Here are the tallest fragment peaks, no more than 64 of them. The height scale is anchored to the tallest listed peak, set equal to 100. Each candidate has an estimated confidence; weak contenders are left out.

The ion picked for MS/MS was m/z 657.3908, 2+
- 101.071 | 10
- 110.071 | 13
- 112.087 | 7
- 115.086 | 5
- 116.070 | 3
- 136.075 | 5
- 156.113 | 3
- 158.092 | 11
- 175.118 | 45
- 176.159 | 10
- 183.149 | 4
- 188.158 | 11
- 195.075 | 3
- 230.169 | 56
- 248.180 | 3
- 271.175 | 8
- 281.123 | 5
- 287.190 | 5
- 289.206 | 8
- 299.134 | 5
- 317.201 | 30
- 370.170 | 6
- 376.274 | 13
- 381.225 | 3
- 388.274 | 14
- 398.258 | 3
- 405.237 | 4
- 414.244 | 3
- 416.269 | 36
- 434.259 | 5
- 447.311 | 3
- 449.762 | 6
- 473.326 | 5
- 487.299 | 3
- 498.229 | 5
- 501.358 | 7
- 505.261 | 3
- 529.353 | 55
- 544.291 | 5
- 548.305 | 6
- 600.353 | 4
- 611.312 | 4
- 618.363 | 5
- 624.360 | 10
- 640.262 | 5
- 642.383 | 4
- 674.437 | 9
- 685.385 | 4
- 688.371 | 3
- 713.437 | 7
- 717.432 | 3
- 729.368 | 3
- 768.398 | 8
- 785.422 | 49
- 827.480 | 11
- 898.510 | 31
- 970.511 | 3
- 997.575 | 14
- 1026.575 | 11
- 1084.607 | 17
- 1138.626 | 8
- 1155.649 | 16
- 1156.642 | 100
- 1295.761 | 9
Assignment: (tmt)-SVLPSNAQLR (99%)
Calculated mass: 1312.7666 Da
Mass error: +0.3 ppm
Backbone bonds with an ion: 9 of 9
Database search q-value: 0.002
Protein's organism: Nematostella vectensis
Precursor neutral mass: 1312.767 Da
Order taken from the database: none
Fragment ions: imm Q at 101.07, imm R-NH3 at 112.09, y1-NH3 at 158.09, y1 at 175.12, whole tag at 230.17, y2-NH3 at 271.18, internal PSN-H2O at 281.12, a1 at 289.21, internal PSN at 299.13, b1 at 317.20, internal PSNA at 370.17, a2 at 388.27, b2-H2O at 398.26, b2 at 416.27, y8++ at 449.76, y4 at 487.30, internal PSNAQ at 498.23, a3 at 501.36, b3 at 529.35, internal PSNAQL at 611.31, y6 at 688.37, b5 at 713.44, y7-NH3 at 768.40, y7 at 785.42, b6 at 827.48, b7 at 898.51, y9 at 997.58, b8 at 1026.58

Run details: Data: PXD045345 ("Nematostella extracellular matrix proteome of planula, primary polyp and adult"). The sample under study is from Nematostella vectensis. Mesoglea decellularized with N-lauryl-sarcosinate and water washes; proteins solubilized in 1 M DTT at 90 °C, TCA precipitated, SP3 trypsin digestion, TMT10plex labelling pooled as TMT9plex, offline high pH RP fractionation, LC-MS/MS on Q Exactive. The sample: material: decellularized mesoglea (extracellular matrix). Proteolytic enzyme: trypsin. The instrument used was Q Exactive.